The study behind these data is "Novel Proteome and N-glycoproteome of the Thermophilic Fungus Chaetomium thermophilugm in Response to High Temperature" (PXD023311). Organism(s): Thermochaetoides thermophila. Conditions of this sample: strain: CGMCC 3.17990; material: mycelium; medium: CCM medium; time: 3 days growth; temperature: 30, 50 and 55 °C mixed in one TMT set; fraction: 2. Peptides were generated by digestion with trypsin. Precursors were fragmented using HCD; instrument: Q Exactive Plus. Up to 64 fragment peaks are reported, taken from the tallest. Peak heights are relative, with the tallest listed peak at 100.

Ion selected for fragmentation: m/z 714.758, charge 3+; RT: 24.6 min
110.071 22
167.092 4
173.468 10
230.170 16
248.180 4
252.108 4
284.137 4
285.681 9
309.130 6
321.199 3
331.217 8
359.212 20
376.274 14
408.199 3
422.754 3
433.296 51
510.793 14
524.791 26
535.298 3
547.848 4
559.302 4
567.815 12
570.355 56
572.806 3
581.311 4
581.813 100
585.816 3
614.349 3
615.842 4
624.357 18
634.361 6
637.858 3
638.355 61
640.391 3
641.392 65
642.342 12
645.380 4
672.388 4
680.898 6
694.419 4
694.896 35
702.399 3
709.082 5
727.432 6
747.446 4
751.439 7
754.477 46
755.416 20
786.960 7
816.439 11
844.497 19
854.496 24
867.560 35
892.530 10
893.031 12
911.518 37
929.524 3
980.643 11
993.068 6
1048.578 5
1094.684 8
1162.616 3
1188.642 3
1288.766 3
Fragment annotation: 376.274 is y1; 433.296 is y2; 570.355 is y3; 285.681 is y3 2+; 641.392 is y4; 321.199 is y4 2+; 754.477 is y5; 867.560 is y6; 980.643 is y7; 1094.684 is y8; 547.848 is y8 2+; 1288.766 is y10; 694.419 is y11 2+; 892.530 is y14 2+; 359.212 is b1; 642.342 is b3; 854.496 is b5; 911.518 is b6; 1048.578 is b7; 524.791 is b7 2+; 1162.616 is b8; 581.813 is b8 2+; 638.355 is b9 2+; 694.896 is b10 2+; 751.439 is b11 2+; 786.960 is b12 2+; 572.806 is b8-H2O 2+; 331.217 is a1; 614.349 is a3; 709.082 is prec-NH3 3+; 252.108 is internal HN; 284.137 is internal PW; 309.130 is internal GHN; 408.199 is internal VGHN; 110.071 is Imm-H; 230.170 is tag ion; 893.031 is y14 2+ M+1
Top hit: [TMT6plex]-EPWIVGHNILIAHGK[TMT6plex]
Assignment confidence: 99%
Chemical formula: C95[13C]8H162N24[15N]2O23; Calculated monoisotopic mass: 2141.2515 Da; Share of listed intensity explained: 80%; Bond coverage: 13 of 14; Protein match: beta-glucosidase (CTHT_0070390, G0SHK8); Protein positions: 199-213; Residues the ladder does not order: P2-W3